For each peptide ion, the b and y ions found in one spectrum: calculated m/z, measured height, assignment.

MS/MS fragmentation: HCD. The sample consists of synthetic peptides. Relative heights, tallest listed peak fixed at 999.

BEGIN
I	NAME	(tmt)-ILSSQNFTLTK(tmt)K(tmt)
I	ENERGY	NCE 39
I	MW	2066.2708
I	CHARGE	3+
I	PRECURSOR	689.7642
| peak | mass/charge | INTENSITY | Annotation |
| :--- | :--- | :--- | :--- |
| 1 | 343.254 | 999 | b1 |
| 2 | 367.270 | 100 | y2++ |
| 3 | 376.276 | 539 | y1 |
| 4 | 417.794 | 220 | y3++ |
| 5 | 456.338 | 470 | b2 |
| 6 | 474.336 | 180 | y4++ |
| 7 | 524.860 | 190 | y5++ |
| 8 | 543.370 | 300 | b3 |
| 9 | 598.394 | 130 | y6++ |
| 10 | 630.402 | 160 | b4 |
| 11 | 655.416 | 150 | y7++ |
| 12 | 719.445 | 90 | y8++ |
| 13 | 733.534 | 140 | y2 |
| 14 | 758.461 | 200 | b5 |
| 15 | 762.961 | 140 | y9++ |
| 16 | 806.477 | 280 | y10++ |
| 17 | 834.581 | 250 | y3 |
| 18 | 846.508 | 70 | b11++ |
| 19 | 863.019 | 350 | y11++ |
| 20 | 872.504 | 230 | b6 |
| 21 | 947.665 | 110 | y4 |
| 22 | 1019.572 | 60 | b7 |
| 23 | 1048.713 | 150 | y5 |
| 24 | 1120.620 | 50 | b8 |
| 25 | 1195.781 | 50 | y6 |
| 26 | 1233.704 | 30 | b9 |
| 27 | 1309.824 | 40 | y7 |
| 28 | 1334.752 | 20 | b10 |
| 29 | 1437.883 | 20 | y8 |
END

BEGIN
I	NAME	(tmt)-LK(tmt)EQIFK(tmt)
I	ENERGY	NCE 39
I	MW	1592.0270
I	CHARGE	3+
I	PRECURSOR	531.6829
| peak | mass/charge | INTENSITY | Annotation |
| :--- | :--- | :--- | :--- |
| 1 | 343.254 | 230 | b1 |
| 2 | 350.760 | 154 | b2++ |
| 3 | 376.276 | 410 | y1 |
| 4 | 415.281 | 666 | b3++ |
| 5 | 479.310 | 999 | b4++ |
| 6 | 523.344 | 794 | y2 |
| 7 | 535.852 | 435 | b5++ |
| 8 | 609.387 | 205 | b6++ |
| 9 | 625.897 | 435 | y6++ |
| 10 | 636.428 | 333 | y3 |
| 11 | 764.487 | 230 | y4 |
| 12 | 829.555 | 51 | b3 |
| 13 | 893.529 | 154 | y5 |
| 14 | 957.613 | 77 | b4 |
| 15 | 1070.697 | 26 | b5 |
END

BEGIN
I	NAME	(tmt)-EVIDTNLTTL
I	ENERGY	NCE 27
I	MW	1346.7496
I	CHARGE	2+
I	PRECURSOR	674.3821
| peak | mass/charge | INTENSITY | Annotation |
| :--- | :--- | :--- | :--- |
| 1 | 132.102 | 70 | y1 |
| 2 | 233.150 | 659 | y2 |
| 3 | 334.197 | 150 | y3 |
| 4 | 447.281 | 30 | y4 |
| 5 | 458.281 | 70 | b2 |
| 6 | 571.365 | 190 | b3 |
| 7 | 686.392 | 320 | b4 |
| 8 | 787.440 | 180 | b5 |
| 9 | 901.483 | 999 | b6 |
| 10 | 1014.567 | 669 | b7 |
| 11 | 1115.615 | 430 | b8 |
END

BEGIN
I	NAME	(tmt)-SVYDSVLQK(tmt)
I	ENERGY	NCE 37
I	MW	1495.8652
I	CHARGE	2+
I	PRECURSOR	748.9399
| peak | mass/charge | INTENSITY | Annotation |
| :--- | :--- | :--- | :--- |
| 1 | 317.202 | 789 | b1 |
| 2 | 376.276 | 809 | y1 |
| 3 | 416.271 | 589 | b2 |
| 4 | 504.334 | 569 | y2 |
| 5 | 579.334 | 220 | b3 |
| 6 | 617.418 | 559 | y3 |
| 7 | 694.361 | 999 | b4 |
| 8 | 716.487 | 120 | y4 |
| 9 | 781.393 | 460 | b5 |
| 10 | 803.519 | 539 | y5 |
| 11 | 880.461 | 390 | b6 |
| 12 | 918.546 | 180 | y6 |
| 13 | 993.545 | 260 | b7 |
| 14 | 1081.609 | 210 | y7 |
| 15 | 1121.604 | 130 | b8 |
| 16 | 1180.677 | 90 | y8 |
END

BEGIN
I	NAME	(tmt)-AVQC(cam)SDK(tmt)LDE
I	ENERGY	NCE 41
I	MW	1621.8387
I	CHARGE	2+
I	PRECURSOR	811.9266
| peak | mass/charge | INTENSITY | Annotation |
| :--- | :--- | :--- | :--- |
| 1 | 301.207 | 999 | b1 |
| 2 | 400.276 | 490 | b2 |
| 3 | 528.334 | 310 | b3 |
| 4 | 624.345 | 100 | b7++ |
| 5 | 680.887 | 30 | b8++ |
| 6 | 688.365 | 120 | b4 |
| 7 | 733.429 | 330 | y4 |
| 8 | 738.400 | 100 | b9++ |
| 9 | 775.397 | 80 | b5 |
| 10 | 848.456 | 90 | y5 |
| 11 | 890.424 | 430 | b6 |
| 12 | 935.488 | 90 | y6 |
| 13 | 1095.519 | 110 | y7 |
| 14 | 1223.578 | 40 | y8 |
| 15 | 1322.646 | 60 | y9 |
END

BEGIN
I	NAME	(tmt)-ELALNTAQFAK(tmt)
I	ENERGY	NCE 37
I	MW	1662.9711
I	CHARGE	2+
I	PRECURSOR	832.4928
| peak | mass/charge | INTENSITY | Annotation |
| :--- | :--- | :--- | :--- |
| 1 | 359.213 | 999 | b1 |
| 2 | 376.276 | 609 | y1 |
| 3 | 447.313 | 420 | y2 |
| 4 | 472.297 | 739 | b2 |
| 5 | 543.334 | 989 | b3 |
| 6 | 594.381 | 470 | y3 |
| 7 | 656.418 | 490 | b4 |
| 8 | 722.440 | 250 | y4 |
| 9 | 770.461 | 390 | b5 |
| 10 | 793.477 | 260 | y5 |
| 11 | 871.509 | 240 | b6 |
| 12 | 894.525 | 180 | y6 |
| 13 | 942.546 | 190 | b7 |
| 14 | 1008.568 | 250 | y7 |
| 15 | 1070.604 | 210 | b8 |
| 16 | 1121.652 | 160 | y8 |
| 17 | 1192.689 | 120 | y9 |
| 18 | 1217.673 | 90 | b9 |
| 19 | 1288.710 | 60 | b10 |
| 20 | 1305.773 | 90 | y10 |
END

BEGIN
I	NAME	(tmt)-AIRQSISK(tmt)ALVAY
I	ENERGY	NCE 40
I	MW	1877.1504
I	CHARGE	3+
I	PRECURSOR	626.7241
| peak | mass/charge | INTENSITY | Annotation |
| :--- | :--- | :--- | :--- |
| 1 | 182.081 | 999 | y1 |
| 2 | 253.118 | 483 | y2 |
| 3 | 285.700 | 532 | b3++ |
| 4 | 301.207 | 419 | b1 |
| 5 | 349.729 | 97 | b4++ |
| 6 | 393.245 | 113 | b5++ |
| 7 | 414.291 | 419 | b2 |
| 8 | 449.787 | 97 | b6++ |
| 9 | 493.303 | 97 | b7++ |
| 10 | 570.393 | 193 | b3 |
| 11 | 671.932 | 790 | b8++ |
| 12 | 698.451 | 145 | b4 |
| 13 | 707.451 | 709 | b9++ |
| 14 | 763.993 | 387 | b10++ |
| 15 | 813.527 | 113 | b11++ |
| 16 | 898.567 | 81 | b6 |
| 17 | 980.598 | 97 | y7 |
| 18 | 985.599 | 145 | b7 |
END